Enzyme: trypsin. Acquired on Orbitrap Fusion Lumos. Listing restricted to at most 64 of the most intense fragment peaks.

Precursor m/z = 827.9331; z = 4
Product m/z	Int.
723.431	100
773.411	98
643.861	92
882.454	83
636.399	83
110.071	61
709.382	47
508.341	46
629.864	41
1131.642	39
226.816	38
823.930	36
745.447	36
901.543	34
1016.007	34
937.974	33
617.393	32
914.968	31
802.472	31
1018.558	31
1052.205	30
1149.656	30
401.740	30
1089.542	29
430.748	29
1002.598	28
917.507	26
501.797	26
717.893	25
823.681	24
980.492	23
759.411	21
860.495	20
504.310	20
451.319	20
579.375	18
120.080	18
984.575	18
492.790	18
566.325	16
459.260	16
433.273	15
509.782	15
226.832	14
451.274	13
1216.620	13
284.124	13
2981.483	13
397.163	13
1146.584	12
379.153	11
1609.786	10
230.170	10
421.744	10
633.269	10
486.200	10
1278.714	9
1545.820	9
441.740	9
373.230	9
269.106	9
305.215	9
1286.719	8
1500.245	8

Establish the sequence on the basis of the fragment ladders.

Precursor (4+) at m/z 827.9331: neutral mass 3307.703 Da.

y series (read from the C-terminus; start 19.018, water plus a proton):
y1 451.319: +432.301 = K(+304.21)
y2 508.341: +57.022 = G
y3 579.375: +71.034 = A
y4 636.399: +57.024 = G
y5 723.431: +87.032 = S
y6 860.495: +137.064 = H
y7 917.507: +57.012 = G
y8 1018.558: +101.051 = T
y9 1131.642: +113.084 = L/I
y10 1278.714: +147.072 = F
Subtract the last y ion from the whole peptide (MH+): 2030.00 = unidentified residues

Reading from the N-terminal end, the b series starts at a proton (1.007):
b1 433.273: +432.266 = Q with the terminal +304.21
b2 504.310: +71.037 = A
b3 617.393: +113.083 = L/I
b4 745.447: +128.054 = Q
b5 802.472: +57.025 = G
b6 901.543: +99.071 = V
b7 1002.598: +101.055 = T
b8 1149.656: +147.058 = F
b9 1286.719: +137.063 = H
b11 1545.820: +259.101 = a gap that fits C + R, or M + Q (order open)

The complement of y 1278.714 lies 485.18 from b 1545.820: unidentified residues

Reading, N- to C-terminus: [TMTpro]-QALQGVTFH{259.101}{485.18}FLTGHSGAGK[TMTpro] (unresolved stretches are given as masses). L is written for L/I.

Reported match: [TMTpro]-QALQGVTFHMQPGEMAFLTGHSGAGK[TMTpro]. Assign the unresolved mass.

The gap of 259.101 is MQ, calculated 259.099.
The gap of 485.18 is PGEMA, calculated 485.194.
The peptide's calculated mass is 3307.709 Da.

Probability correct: 99%
Ion assignments: 110.07: H immonium, 120.08: F immonium, 269.11: int(HM), 284.12: int(PGE), 305.22: tag ion, 397.16: int(HMQ), 421.74: y6-H2O^2+, 430.75: y6^2+, 433.27: b1, 451.32: y1, 459.26: y7^2+, 486.20: int(PGEMA), 504.31: b2, 508.34: y2, 509.78: y8^2+, 566.33: y9^2+, 579.38: y3, 617.39: b3, 633.27: int(PGEMAF), 636.40: y4, 643.86: b9^2+, 709.38: b10^2+, 723.43: y5, 745.45: b4, 773.41: b11^2+, 802.47: b5, 823.68: precursor-NH3^4+, 823.93: precursor-NH3^4+ M+1, 860.50: y6, 882.45: y15^2+, 901.54: b6, 914.97: b14^2+, 917.51: y7, 937.97: y16-NH3^2+, 980.49: b15^2+, 984.58: b7-H2O, 1002.60: b7, 1016.01: b16^2+, 1018.56: y8, 1089.54: b17^2+, 1131.64: y9, 1149.66: b8, 1278.71: y10, 1286.72: b9, 1545.82: b11